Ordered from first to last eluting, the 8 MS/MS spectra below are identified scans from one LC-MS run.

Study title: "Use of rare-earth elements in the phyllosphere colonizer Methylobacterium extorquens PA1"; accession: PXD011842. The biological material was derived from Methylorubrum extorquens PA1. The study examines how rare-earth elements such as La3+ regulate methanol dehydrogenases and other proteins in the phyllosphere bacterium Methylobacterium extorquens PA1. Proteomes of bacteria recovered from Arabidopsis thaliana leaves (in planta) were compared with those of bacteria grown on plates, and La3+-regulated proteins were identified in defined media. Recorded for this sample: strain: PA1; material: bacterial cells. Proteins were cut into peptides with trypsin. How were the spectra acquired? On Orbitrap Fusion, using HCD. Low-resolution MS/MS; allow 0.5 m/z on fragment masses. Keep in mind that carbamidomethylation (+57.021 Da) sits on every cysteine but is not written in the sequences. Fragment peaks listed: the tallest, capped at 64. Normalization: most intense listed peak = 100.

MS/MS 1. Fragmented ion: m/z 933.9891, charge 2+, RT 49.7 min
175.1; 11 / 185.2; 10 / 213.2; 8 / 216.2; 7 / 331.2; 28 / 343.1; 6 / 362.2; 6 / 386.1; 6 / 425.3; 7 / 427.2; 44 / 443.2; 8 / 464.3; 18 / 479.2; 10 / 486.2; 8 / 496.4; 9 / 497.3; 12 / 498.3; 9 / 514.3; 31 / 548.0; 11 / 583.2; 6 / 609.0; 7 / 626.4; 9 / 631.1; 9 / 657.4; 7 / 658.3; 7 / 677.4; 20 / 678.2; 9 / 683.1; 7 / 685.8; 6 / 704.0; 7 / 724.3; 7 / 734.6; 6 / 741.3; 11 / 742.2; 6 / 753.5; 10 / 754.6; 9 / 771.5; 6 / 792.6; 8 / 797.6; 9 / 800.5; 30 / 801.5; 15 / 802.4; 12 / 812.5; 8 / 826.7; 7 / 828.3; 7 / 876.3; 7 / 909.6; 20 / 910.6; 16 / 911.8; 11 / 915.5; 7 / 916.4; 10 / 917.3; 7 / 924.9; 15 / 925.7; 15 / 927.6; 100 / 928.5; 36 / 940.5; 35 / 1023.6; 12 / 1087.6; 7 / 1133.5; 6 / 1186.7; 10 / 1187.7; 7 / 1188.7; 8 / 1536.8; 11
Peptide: SQVAGAPTIDPEGVVDRR
Match confidence: 0.90
Precursor mass error: +2.2 ppm; Explained intensity: 47%; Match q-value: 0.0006
Ion assignments:
| m/z | ion |
|---|---|
| 175.1 | y1 |
| 331.2 | y2 |
| 927.6 | y8 |
| 677.4 | y12++ |
| 826.7 | y16++ |
| 216.2 | b2 |
| 386.1 | b4 |
| 443.2 | b5 |
| 514.3 | b6 |
| 940.5 | b10 |
| 1536.8 | b16 |
| 626.4 | y5-H2O |
| 812.5 | y7-H2O |
| 909.6 | y8-H2O |
| 704.0 | y13-H2O++ |
| 425.3 | b5-H2O |
| 497.3 | b6-NH3 |
| 486.2 | a6 |
| 583.2 | a7 |
| 924.9 | prec-H2O++ |
| 928.5 | y8 iso1 |

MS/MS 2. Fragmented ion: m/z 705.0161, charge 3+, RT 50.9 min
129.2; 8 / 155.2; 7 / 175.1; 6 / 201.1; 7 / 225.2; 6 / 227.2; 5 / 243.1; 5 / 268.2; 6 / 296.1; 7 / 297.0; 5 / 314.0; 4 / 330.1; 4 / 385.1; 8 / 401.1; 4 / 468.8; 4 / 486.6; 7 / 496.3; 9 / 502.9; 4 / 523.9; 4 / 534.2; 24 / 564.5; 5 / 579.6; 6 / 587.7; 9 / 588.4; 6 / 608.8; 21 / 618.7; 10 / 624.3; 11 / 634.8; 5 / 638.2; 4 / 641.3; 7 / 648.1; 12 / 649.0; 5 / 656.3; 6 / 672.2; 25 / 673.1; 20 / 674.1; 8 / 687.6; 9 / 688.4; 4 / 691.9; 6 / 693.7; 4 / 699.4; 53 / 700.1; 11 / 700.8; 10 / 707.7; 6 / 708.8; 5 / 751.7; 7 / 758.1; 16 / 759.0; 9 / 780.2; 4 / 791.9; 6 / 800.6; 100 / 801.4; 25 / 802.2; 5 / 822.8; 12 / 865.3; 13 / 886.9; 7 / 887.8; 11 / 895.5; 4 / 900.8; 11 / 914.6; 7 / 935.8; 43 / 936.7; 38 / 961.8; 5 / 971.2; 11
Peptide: EALAEPEGTPFSPDAAAAGRR
Match confidence: 0.90
Precursor mass error: +1.4 ppm; Explained intensity: 37%; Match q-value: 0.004; Taxon: Methylorubrum extorquens
Ion assignments:
| m/z | ion |
|---|---|
| 175.1 | y1 |
| 672.2 | y7 |
| 687.6 | y14++ |
| 800.6 | y16++ |
| 534.2 | y16+++ |
| 865.3 | y17++ |
| 900.8 | y18++ |
| 201.1 | b2 |
| 385.1 | b4 |
| 296.1 | b3-H2O |
| 496.3 | b5-H2O |
| 699.4 | prec-H2O+++ |

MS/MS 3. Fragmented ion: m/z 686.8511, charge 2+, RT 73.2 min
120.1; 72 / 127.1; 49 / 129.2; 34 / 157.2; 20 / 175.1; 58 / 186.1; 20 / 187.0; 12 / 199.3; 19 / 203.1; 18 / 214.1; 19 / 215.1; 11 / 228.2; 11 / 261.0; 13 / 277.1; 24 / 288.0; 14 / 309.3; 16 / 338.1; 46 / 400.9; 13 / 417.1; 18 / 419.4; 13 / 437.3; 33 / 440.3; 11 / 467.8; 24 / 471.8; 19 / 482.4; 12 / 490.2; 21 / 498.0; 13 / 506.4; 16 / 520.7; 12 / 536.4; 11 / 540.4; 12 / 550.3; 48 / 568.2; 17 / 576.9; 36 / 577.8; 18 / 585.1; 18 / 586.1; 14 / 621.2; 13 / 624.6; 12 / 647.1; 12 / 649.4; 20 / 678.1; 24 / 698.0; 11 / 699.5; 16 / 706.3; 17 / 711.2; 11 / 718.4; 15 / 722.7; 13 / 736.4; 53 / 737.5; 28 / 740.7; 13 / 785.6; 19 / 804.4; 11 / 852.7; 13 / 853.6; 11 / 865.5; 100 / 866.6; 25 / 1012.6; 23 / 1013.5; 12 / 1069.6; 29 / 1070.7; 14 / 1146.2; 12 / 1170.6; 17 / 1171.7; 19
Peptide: AMTGFESVLVYR
Match confidence: 0.99
Precursor mass error: +1.4 ppm; Explained intensity: 52%; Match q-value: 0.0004
Ion assignments:
| m/z | ion |
|---|---|
| 338.1 | y2 |
| 437.3 | y3 |
| 550.3 | y4 |
| 649.4 | y5 |
| 736.4 | y6 |
| 865.5 | y7 |
| 1012.6 | y8 |
| 1069.6 | y9 |
| 1170.6 | y10 |
| 203.1 | b2 |
| 157.2 | y1-H2O |
| 718.4 | y6-H2O |
| 576.9 | y10-H2O++ |
| 490.2 | b5-H2O |
| 706.3 | b7-H2O |
| 175.1 | y1 or a2 |
| 678.1 | prec-H2O++ |
| 120.1 | immonium F |
| 737.5 | y6 iso1 |
| 866.6 | y7 iso1 |
| 1013.5 | y8 iso1 |
| 1070.7 | y9 iso1 |

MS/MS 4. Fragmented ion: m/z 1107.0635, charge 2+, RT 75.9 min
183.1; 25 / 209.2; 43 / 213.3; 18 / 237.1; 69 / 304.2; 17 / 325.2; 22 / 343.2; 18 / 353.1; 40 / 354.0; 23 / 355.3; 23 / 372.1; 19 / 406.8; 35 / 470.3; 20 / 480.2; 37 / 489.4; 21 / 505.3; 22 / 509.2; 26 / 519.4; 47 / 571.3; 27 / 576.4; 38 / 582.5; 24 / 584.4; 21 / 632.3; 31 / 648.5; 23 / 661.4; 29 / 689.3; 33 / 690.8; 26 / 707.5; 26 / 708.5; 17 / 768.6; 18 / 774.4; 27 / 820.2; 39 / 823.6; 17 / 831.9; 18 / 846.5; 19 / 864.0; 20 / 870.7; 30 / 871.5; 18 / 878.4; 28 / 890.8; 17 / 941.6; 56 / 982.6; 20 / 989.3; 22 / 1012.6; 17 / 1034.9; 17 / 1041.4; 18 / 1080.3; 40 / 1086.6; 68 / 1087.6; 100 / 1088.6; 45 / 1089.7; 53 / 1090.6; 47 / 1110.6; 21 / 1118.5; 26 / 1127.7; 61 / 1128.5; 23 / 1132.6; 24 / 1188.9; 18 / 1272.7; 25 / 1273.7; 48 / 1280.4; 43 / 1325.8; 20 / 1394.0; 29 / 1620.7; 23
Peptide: HVGADLNYAWPTAQIAVMGAK
Match confidence: 0.99
Precursor mass error: +1.1 ppm; Explained intensity: 30%; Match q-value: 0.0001
Ion assignments:
| m/z | ion |
|---|---|
| 505.3 | y5 |
| 576.4 | y6 |
| 689.3 | y7 |
| 1086.6 | y11 |
| 1272.7 | y12 |
| 1620.7 | y15 |
| 237.1 | b2 |
| 480.2 | b5 |
| 707.5 | b7 |
| 941.6 | b9 |
| 1127.7 | b10 |
| 1110.6 | b10-NH3 |
| 209.2 | a2 |
| 989.3 | y19++ or y10 |
| 1325.8 | b12 or y13-H2O |
| 1128.5 | b10 iso1 |

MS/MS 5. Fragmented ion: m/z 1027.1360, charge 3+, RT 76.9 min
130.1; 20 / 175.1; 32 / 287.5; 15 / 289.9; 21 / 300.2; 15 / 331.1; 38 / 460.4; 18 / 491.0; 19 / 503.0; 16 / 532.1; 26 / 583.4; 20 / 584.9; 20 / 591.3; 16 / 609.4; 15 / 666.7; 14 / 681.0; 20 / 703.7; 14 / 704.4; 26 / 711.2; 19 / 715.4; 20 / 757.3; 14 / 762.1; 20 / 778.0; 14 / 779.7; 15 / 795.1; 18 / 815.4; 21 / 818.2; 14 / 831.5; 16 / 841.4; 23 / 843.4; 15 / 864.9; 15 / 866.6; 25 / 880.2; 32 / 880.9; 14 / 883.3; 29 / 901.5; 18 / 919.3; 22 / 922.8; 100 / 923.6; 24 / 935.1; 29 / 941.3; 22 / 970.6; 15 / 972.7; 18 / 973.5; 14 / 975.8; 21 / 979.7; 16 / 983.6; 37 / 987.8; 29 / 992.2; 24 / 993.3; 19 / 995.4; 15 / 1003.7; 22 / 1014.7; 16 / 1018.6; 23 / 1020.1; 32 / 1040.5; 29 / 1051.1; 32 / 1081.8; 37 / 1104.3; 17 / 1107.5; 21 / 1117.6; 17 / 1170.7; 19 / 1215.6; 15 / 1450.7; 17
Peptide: TCELEAAGSPVGLGVDGSASNDSSNLMEGVR
Match confidence: 0.90
Precursor mass error: -0.3 ppm; Explained intensity: 15%; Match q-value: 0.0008
Ion assignments:
| m/z | ion |
|---|---|
| 175.1 | y1 |
| 331.1 | y3 |
| 591.3 | y5 |
| 704.4 | y6 |
| 992.2 | y9 |
| 1107.5 | y10 |
| 919.3 | b9 |
| 757.3 | b7-H2O |
| 460.4 | y4 or b9++ |

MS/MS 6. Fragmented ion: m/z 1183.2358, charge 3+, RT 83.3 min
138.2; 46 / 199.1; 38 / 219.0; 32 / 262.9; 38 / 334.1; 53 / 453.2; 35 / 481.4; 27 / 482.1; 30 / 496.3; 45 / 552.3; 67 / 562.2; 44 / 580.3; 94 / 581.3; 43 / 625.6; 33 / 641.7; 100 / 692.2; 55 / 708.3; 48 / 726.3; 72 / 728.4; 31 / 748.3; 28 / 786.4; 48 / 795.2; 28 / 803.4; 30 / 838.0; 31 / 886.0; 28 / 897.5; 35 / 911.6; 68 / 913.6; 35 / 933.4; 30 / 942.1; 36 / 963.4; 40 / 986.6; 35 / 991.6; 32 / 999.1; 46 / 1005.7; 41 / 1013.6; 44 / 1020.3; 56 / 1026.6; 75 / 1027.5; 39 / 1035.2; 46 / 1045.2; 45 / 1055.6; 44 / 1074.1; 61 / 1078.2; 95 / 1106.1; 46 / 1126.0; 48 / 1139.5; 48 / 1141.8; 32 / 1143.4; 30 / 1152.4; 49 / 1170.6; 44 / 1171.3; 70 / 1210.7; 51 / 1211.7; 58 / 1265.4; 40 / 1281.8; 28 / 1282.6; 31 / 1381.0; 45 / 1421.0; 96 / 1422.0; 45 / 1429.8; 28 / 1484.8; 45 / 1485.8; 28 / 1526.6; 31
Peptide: AM[Oxidation]DFVQGQQTSGASSISQWAAVAALDGTQEHLAR
Match confidence: 0.90
Precursor mass error: +1.6 ppm; Explained intensity: 33%; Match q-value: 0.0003
Ion assignments:
| m/z | ion |
|---|---|
| 496.3 | y4 |
| 911.6 | y8 |
| 1026.6 | y9 |
| 1139.5 | y10 |
| 1210.7 | y11 |
| 1281.8 | y12 |
| 1106.1 | y21++ |
| 1141.8 | y22++ |
| 886.0 | y26+++ |
| 1421.0 | y28++ |
| 1484.8 | y29++ |
| 334.1 | b3 |
| 481.4 | b4 |
| 580.3 | b5 |
| 708.3 | b6 |
| 1013.6 | b19++ |
| 1526.6 | b30++ |
| 748.3 | b7-NH3 |
| 581.3 | b5 iso1 |
| 1027.5 | y9 iso1 |

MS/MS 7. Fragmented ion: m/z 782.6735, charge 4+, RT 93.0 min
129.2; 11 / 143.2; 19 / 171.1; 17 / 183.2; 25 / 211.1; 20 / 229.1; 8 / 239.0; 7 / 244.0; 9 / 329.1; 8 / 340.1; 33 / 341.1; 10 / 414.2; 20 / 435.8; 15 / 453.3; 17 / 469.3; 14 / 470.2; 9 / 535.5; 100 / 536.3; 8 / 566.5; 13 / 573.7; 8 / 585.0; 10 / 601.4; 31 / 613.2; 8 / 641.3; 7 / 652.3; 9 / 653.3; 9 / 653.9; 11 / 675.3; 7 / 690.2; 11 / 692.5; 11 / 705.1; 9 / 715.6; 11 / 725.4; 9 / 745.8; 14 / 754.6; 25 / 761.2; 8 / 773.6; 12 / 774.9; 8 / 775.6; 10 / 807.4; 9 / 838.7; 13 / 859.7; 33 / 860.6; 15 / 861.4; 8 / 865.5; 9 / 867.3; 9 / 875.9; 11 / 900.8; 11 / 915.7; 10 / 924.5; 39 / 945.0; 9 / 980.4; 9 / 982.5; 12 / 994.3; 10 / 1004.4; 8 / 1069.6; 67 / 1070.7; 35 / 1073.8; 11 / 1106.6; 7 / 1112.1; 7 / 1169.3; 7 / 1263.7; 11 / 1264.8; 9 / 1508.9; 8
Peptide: AVSGPTAPWDKIVGQPLEIVPLEEPAAASGK
Match confidence: 0.90
Precursor mass error: +1.5 ppm; Explained intensity: 39%; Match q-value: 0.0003; Taxon: Methylorubrum extorquens
Ion assignments:
| m/z | ion |
|---|---|
| 601.4 | y7 |
| 1069.6 | y11 |
| 535.5 | y11++ |
| 585.0 | y12++ |
| 641.3 | y13++ |
| 1073.8 | y21++ |
| 171.1 | b2 |
| 982.5 | b10 |
| 859.7 | b17++ |
| 129.2 | y1-H2O |
| 143.2 | a2 |
| 754.6 | b15++ or y22+++ |
| 1070.7 | y11 iso1 |

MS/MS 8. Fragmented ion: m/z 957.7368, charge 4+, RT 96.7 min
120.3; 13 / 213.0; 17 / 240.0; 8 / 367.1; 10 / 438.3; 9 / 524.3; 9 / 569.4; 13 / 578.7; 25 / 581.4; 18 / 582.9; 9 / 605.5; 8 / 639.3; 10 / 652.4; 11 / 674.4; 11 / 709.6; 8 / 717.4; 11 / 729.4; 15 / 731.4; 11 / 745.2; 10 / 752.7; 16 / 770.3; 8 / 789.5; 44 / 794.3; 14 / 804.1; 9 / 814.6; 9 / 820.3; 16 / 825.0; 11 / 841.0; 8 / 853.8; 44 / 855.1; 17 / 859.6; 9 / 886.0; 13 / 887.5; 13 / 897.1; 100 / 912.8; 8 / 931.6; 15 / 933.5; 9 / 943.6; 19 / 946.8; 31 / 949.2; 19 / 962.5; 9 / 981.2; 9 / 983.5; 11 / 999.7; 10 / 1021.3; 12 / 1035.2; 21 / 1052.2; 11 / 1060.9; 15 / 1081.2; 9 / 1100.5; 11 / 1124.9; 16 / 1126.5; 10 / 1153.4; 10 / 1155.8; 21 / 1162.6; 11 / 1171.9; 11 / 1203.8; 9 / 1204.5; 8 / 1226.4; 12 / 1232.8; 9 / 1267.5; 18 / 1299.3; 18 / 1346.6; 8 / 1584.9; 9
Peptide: ALAAFGRPCTLMGSFAGLDVSGAPGPVLDLPDDRLDR
Match confidence: 0.90
Precursor mass error: +1.2 ppm; Explained intensity: 38%; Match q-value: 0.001; Taxon: Methylorubrum extorquens
Ion assignments:
| m/z | ion |
|---|---|
| 674.4 | y5 |
| 789.5 | y6 |
| 999.7 | y8 |
| 825.0 | y15++ |
| 853.8 | y16++ |
| 897.1 | y17++ |
| 946.8 | y18++ |
| 1060.9 | y20++ |
| 1124.9 | y22++ |
| 962.5 | y28+++ |
| 1346.6 | b13 |
| 717.4 | b14++ |
| 855.1 | b17++ |
| 1126.5 | b23++ |
| 1232.8 | y24-H2O++ |
| 120.3 | immonium F |